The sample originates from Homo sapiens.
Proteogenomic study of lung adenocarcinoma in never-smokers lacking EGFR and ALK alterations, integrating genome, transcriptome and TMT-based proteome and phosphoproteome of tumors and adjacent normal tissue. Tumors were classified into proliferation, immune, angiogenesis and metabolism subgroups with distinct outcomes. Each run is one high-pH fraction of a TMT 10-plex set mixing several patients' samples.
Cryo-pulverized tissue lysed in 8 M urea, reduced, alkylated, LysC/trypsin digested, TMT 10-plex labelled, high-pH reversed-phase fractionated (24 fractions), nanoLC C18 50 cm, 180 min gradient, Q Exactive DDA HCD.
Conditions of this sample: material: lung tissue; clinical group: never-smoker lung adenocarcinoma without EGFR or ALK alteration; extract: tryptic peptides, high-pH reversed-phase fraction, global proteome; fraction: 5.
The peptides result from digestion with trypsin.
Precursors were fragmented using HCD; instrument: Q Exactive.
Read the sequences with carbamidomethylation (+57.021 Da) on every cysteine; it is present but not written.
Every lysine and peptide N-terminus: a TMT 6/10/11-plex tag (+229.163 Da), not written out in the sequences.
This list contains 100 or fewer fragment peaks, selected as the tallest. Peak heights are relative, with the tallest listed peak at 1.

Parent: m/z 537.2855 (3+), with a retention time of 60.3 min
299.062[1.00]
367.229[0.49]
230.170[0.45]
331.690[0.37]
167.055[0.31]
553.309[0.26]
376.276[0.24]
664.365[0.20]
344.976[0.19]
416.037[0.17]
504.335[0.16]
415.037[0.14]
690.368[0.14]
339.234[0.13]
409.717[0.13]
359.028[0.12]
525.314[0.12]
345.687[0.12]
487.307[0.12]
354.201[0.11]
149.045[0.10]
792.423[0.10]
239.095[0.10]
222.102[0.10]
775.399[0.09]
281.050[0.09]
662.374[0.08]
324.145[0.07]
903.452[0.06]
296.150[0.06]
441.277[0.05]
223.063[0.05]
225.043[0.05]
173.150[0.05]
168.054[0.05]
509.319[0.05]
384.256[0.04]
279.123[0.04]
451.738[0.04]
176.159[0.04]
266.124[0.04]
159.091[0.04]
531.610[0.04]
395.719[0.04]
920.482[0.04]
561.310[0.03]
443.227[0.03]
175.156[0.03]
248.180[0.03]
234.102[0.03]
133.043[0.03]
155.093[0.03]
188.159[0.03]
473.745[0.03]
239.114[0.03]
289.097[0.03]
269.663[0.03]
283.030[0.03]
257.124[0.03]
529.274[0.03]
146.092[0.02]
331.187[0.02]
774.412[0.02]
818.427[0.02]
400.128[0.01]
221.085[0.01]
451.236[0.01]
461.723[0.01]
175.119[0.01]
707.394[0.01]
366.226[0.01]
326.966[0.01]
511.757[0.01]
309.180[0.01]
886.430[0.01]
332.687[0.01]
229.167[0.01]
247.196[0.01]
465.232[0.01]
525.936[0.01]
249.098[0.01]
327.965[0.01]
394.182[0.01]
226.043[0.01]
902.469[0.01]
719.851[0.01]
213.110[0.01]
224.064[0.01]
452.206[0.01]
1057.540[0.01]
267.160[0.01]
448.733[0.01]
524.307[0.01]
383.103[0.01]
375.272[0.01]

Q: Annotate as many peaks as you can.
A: 367.229 = b1+; 230.170 = whole tag; 553.309 = b2+; 376.276 = y1+; 664.365 = y3+; 504.335 = y2+; 690.368 = b3+; 339.234 = a1+; 409.717 = b4++; 525.314 = a2+; 345.687 = b3++; 487.307 = y2-NH3+; 792.423 = y4+; 775.399 = y4-NH3+; 662.374 = a3+; 903.452 = y5-NH3+; 159.091 = immonium W; 531.610 = parent-NH3+++; 920.482 = y5+; 133.043 = immonium C(cam); 473.745 = b5++; 529.274 = y6++; 774.412 = y4-H2O+; 818.427 = b4+; 332.687 = y3++; 465.232 = b5-NH3++; 394.182 = HQQ internal; 452.206 = WHQ internal; 1057.540 = y6+

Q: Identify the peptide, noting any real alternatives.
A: HWHQQCQK
P(correct): 0.99
Next best: n/a